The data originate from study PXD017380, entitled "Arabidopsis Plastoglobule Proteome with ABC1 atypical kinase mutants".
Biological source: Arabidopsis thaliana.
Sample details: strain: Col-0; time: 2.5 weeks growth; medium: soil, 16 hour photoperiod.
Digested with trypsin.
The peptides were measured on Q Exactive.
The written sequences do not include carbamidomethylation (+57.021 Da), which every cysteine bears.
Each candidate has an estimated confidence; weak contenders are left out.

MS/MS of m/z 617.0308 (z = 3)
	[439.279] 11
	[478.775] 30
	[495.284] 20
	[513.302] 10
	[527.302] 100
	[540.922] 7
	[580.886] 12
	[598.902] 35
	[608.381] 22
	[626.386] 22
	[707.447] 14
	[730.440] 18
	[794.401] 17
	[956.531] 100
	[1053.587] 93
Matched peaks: [(730.440, "y6"), (956.531, "y8"), (478.775, "y8^2+"), (1053.587, "y9"), (527.302, "y9^2+"), (513.302, "b5"), (626.386, "b6"), (495.284, "b5-H2O"), (608.381, "b6-H2O"), (707.447, "b7-H2O")]
Leading candidate: QTLLGLVAPPELVEELK (confidence 90%)
Mods: none | Calculated mass: 1848.0608 Da | Precursor error: +5.3 ppm | Intensity explained: 84% | Bond coverage: 5 of 16 | Precursor neutral mass: 1848.071 Da